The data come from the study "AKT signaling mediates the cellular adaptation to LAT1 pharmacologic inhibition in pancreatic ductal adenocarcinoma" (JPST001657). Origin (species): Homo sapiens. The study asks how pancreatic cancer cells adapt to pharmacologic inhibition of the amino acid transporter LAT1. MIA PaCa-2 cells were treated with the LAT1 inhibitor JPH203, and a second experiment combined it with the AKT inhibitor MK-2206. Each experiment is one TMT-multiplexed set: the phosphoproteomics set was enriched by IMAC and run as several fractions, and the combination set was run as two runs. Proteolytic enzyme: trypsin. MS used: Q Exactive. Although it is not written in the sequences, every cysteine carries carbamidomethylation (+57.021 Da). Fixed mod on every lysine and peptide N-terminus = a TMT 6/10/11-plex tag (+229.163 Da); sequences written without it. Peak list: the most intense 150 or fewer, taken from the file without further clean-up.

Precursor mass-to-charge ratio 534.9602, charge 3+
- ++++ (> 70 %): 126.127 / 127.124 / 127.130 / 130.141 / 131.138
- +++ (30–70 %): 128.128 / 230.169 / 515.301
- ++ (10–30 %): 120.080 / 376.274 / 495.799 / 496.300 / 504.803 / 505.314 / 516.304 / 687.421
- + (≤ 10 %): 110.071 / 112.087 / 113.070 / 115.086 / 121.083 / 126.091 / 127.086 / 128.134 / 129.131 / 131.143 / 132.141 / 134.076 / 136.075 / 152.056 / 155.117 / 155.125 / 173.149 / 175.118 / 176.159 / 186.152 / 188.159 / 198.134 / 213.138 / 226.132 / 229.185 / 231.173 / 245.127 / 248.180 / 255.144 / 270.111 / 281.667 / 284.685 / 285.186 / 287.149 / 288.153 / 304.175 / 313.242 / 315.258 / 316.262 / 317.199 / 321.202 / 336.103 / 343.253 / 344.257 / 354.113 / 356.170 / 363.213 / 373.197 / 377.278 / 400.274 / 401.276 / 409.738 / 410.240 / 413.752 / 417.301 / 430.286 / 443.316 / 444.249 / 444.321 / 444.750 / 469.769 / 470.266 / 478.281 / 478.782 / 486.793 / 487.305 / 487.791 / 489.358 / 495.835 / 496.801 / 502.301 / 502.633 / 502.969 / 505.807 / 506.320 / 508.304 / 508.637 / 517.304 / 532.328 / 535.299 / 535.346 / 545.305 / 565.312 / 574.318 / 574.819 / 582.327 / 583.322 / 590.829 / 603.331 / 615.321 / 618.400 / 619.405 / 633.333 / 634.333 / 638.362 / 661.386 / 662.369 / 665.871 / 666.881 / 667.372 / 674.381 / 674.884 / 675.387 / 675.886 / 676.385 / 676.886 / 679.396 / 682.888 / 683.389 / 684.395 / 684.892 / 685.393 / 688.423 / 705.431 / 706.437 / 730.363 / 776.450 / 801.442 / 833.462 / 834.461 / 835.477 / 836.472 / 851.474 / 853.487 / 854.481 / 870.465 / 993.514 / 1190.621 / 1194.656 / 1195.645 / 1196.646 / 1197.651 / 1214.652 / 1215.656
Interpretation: IGDFRS(ph)LEK [0.99]
Molecular formula: C63[13C]8H118N15[15N]2O22P
Calculated mass: 1601.8584 Da
Mass error: +0.2 ppm
Matched intensity: 71%
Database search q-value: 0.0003
Source protein: Apoptosis-inducing factor 1, mitochondrial (AIFM1, O95831)
Organism: Homo sapiens
Precursor neutral mass: 1601.859 Da
Peaks accounted for: reporter = 127.130 | reporter = 126.127 | reporter = 127.124 | reporter = 130.141 | reporter = 131.138 | b3 = 515.301 | whole tag = 230.169 | reporter = 128.128 | y1 = 376.274 | Imm-F = 120.080 | y6-H3PO4^2+ = 495.799 | y2 = 505.314 | b3 isotope = 516.304 | y4-H3PO4 = 687.421 | y6-H3PO4^2+ isotope = 496.300 | b1 = 343.253 | a1 = 315.258 | b2 = 400.274 | Imm-R-NH3 = 112.087 | y3 = 618.400 | y4-H3PO4 isotope = 688.423 | precursor-H3PO4^3+ isotope = 502.633 | reporter = 128.134 | b6-H3PO4^2+ = 444.249 | b5^2+ = 409.738 | a3 = 487.305 | precursor-H3PO4^3+ = 502.301 | whole tag isotope = 231.173 | y1 isotope = 377.278 | b4 = 662.369 | y2 isotope = 506.320 | y3 isotope = 619.405 | y6-H3PO4^2+ 2nd isotope = 496.801 | b5^2+ isotope = 410.240 | Imm-F isotope = 121.083 | b6-H3PO4^2+ isotope = 444.750 | reporter = 129.131 | reporter = 131.143 | reporter isotope = 132.141 | b1 isotope = 344.257 | precursor-H3PO4^3+ 2nd isotope = 502.969 | b5-NH3 = 801.442 | b8-H3PO4^2+ = 565.312 | a1 isotope = 316.262 | b3 2nd isotope = 517.304 | b2 isotope = 401.276